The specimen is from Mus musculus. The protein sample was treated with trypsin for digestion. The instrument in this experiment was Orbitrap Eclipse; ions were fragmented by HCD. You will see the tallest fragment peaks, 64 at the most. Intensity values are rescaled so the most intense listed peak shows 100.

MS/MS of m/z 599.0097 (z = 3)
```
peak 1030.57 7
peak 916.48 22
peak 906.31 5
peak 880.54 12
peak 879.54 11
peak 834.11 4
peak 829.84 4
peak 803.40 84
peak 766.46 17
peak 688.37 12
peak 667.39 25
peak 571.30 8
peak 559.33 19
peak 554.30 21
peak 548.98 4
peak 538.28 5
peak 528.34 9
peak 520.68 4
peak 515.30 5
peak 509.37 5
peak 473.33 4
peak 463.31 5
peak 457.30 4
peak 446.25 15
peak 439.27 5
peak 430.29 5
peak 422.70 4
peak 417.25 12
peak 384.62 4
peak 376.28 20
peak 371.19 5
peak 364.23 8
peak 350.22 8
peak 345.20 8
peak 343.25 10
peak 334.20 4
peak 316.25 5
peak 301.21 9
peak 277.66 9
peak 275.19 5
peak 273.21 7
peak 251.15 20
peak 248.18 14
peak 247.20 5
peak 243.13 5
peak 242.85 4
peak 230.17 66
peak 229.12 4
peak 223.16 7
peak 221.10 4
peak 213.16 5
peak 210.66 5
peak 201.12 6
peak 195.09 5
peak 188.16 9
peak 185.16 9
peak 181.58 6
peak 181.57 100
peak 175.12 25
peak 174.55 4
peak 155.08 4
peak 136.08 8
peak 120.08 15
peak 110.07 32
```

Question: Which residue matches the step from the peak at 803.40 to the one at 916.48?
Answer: Gap: 113.08 | Match: leucine or isoleucine (L/I) | Residue mass: 113.08

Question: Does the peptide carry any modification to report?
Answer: Yes, the peptide carries a TMT 6/10/11-plex tag on the N-terminus.

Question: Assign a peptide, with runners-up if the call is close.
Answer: (+229.16)-DTIEDILVLHLER
Confidence: very strong, 99%

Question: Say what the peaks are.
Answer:
mz,ion
110.07,imm H
175.12,y1
230.17,cleaved tag
277.66,y4^2
334.20,y5^2
345.20,b1
350.22,int VLH
364.23,int LHL
417.25,y3
446.25,b2
463.31,int LVLH
554.30,y4
559.33,b3
667.39,y5
688.37,b4
766.46,y6
803.40,b5
879.54,y7
916.48,b6

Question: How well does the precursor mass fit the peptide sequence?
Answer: theoretical_mz=599.0103; error=-1.0 ppm.

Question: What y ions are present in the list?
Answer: y1, y3, y4, y5, y6 and y7.